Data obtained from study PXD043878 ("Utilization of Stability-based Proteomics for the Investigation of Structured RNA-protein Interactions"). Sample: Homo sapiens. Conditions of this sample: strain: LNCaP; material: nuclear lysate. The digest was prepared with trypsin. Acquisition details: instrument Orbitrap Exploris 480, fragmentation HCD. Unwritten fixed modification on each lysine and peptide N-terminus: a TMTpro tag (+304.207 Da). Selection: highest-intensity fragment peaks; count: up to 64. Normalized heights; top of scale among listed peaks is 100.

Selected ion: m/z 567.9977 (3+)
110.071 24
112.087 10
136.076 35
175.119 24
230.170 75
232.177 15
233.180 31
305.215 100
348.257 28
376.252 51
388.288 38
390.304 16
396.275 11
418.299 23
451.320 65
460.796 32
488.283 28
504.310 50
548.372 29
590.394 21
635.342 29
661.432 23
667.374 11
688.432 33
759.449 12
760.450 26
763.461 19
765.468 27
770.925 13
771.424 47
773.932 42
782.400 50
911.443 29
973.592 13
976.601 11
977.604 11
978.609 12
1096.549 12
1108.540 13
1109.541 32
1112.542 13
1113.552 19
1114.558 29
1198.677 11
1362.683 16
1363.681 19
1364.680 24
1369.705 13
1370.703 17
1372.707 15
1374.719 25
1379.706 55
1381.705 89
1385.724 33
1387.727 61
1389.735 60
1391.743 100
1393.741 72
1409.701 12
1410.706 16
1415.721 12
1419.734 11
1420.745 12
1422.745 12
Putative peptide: AQYDELARK (99%)
Molecular formula: C63[13C]14H126N16[15N]4O22; Calculated monoisotopic mass: 1700.9707 Da; Share of listed intensity explained: 27%; Bond coverage: 6 of 8; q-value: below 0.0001; Neutral mass: 1700.971 Da
Peak annotations:
  451.320 y1
  396.275 y4 2+
  460.796 y5 2+
  1198.677 y7
  376.252 b1
  504.310 b2
  667.374 b3
  782.400 b4
  911.443 b5
  590.394 y2-NH3
  661.432 y3-NH3
  348.257 a1
  112.087 immonium R-NH3
  136.076 immonium Y
  305.215 intact tag